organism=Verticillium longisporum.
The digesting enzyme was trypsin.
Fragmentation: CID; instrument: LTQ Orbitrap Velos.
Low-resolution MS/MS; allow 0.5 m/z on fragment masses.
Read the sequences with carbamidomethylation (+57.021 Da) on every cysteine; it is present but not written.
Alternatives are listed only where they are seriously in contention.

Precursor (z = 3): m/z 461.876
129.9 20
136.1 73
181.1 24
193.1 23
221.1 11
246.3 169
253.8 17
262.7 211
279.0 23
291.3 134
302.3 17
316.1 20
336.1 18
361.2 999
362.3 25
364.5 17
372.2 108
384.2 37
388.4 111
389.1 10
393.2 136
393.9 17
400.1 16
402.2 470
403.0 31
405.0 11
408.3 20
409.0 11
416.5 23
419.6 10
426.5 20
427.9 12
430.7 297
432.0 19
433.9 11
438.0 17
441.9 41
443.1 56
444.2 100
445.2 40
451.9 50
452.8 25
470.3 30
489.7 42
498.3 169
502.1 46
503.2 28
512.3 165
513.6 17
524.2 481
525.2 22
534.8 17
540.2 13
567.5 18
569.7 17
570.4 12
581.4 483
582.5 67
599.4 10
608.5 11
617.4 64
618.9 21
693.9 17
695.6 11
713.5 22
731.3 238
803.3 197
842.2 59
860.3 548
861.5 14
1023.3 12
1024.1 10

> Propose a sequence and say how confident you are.
APFWDWGYDAR - confident

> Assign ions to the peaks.
y3 = 361.2 | b7 = 860.3 | y5 = 581.4 | y4 = 524.2 | b6^2+ = 402.2 | b7^2+ = 430.7 | y4^2+ = 262.7 | b6 = 803.3 | y2 = 246.3 | b8^2+ = 512.3 | b6-H2O^2+ = 393.2 | y5^2+ = 291.3 | immonium Y = 136.1 | y5 isotope = 582.5 | b5 = 617.4 | b4 = 502.1 | y7^2+ = 441.9 | y6^2+ = 384.2 | y3 isotope = 362.3 | y3^2+ = 181.1 | y4 isotope = 525.2

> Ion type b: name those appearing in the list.
b4, b5, b6, b7 and b8.

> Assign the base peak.
You are looking at y3 at m/z 361.2, which corresponds to the last 3 residues (DAR), charge 1+.

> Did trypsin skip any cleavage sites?
None were missed.

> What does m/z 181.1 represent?
m/z 181.1: y3^2+, the last 3 residues (DAR), charge 2+.